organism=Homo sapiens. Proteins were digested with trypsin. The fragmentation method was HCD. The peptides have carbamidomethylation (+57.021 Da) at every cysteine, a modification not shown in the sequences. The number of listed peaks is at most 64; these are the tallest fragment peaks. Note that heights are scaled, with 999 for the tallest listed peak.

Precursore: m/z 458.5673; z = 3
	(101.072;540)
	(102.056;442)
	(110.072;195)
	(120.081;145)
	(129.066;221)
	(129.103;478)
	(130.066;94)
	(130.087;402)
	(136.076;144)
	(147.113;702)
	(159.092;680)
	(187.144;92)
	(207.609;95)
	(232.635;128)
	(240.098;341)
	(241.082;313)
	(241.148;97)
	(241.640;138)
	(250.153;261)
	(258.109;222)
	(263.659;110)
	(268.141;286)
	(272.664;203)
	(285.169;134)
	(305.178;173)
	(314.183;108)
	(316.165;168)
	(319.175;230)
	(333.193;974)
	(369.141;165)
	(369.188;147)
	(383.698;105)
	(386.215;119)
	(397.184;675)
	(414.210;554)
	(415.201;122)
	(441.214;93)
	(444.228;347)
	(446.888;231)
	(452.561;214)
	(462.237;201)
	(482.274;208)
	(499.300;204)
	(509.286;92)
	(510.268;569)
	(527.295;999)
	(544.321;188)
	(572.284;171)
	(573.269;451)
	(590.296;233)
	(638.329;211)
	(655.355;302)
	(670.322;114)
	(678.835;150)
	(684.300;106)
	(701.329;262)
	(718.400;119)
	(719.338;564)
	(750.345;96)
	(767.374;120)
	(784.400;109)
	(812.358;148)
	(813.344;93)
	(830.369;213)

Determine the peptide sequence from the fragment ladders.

The uncharged mass of the precursor at m/z 458.5673 (3+) is 1372.680 Da.

y-ion series, C-terminus onward, starting at 19.018 (water plus a proton):
y1 147.113: +128.095 = K
y2 333.193: +186.080 = W
y3 462.237: +129.044 = E
y4 590.296: +128.059 = Q
y5 719.338: +129.042 = E
Subtracting the last y ion from MH+: 654.35 = an unassigned stretch

Starting from a proton (1.007), the b series reads from the N-terminus:
b2 285.169: +284.162 = tentatively Q + R, order unknown
b3 414.210: +129.041 = E
b4 527.295: +113.085 = L/I
b5 655.355: +128.060 = Q
b6 784.400: +129.045 = E

Result: [284.162]ELQEQEWK, incomplete where a mass is shown. Read L as L or I.

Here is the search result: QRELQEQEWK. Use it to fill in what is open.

QR weighs 284.160, for the gap of 284.162.
Whole peptide: calculated 1372.674 Da, measured 1372.680.

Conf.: almost certain
Assignments:
- a1, 101.07
- Imm-E, 102.06
- y1-H2O, 129.10
- y1-NH3, 130.09
- y1, 147.11
- Imm-W, 159.09
- b3(2+), 207.61
- QE-H2O internal, 240.10
- QE internal, 258.11
- b2-NH3, 268.14
- b2, 285.17
- y2-NH3, 316.17
- b5-H2O(2+), 319.18
- y2, 333.19
- b6-H2O(2+), 383.70
- a3, 386.22
- b3-NH3, 397.18
- b3, 414.21
- y6-H2O(2+), 415.20
- y3-H2O, 444.23
- parent-H2O(3+), 452.56
- y3, 462.24
- a4, 499.30
- b4-H2O, 509.29
- b4-NH3, 510.27
- b4, 527.30
- y4-H2O, 572.28
- y4-NH3, 573.27
- y4, 590.30
- b5-NH3, 638.33
- b5, 655.36
- y5-H2O, 701.33
- y5, 719.34
- b6-NH3, 767.37
- b6, 784.40
- y6-NH3, 830.37